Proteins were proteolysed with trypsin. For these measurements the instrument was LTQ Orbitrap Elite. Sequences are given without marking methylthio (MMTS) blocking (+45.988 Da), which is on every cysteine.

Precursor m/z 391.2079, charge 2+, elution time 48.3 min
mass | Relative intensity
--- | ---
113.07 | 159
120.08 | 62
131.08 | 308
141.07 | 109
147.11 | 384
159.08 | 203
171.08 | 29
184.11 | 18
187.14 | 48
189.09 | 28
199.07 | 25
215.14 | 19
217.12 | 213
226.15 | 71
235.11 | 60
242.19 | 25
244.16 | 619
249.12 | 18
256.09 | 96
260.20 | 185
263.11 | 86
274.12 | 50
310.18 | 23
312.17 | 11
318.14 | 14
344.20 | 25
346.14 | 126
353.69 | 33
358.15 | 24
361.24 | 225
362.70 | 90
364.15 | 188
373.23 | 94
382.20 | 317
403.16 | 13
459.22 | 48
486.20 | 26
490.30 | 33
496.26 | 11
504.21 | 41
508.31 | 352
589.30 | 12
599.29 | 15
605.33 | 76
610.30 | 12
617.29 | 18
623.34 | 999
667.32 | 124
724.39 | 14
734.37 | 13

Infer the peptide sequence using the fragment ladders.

In neutral form, the 2+ precursor at m/z 391.2079 has a mass of 780.401 Da.

For the y series, read from the C-terminus and start from water plus a proton (19.018):
y1 147.11: +128.09 = K
y2 260.20: +113.09 = L/I
y3 361.24: +101.04 = T
y4 508.31: +147.07 = F
y5 623.34: +115.03 = D
y6 724.39: +101.05 = T
MH+ minus the last y ion: 57.02 = G

The spectrum matches GTDFTLK, whose calculated mass is 780.402 Da. These steps cannot tell L from I.

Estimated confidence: very strong
Peaks accounted for: immonium F (120.08), a2 (131.08), b2-H2O (141.07), y1 (147.11), b2 (159.08), int. TL-CO (187.14), int. TL (215.14), y2-H2O (242.19), int. FT (249.12), b3-H2O (256.09), y2 (260.20), y5(2+) (312.17), int. TDF-H2O (346.14), y6-H2O(2+) (353.69), y3 (361.24), y6(2+) (362.70), int. TDF (364.15), precursor-H2O(2+) (382.20), b4-H2O (403.16), y4-H2O (490.30), b5-H2O (504.21), y4 (508.31), y5-H2O (605.33), b6-H2O (617.29), y5 (623.34), y6 (724.39)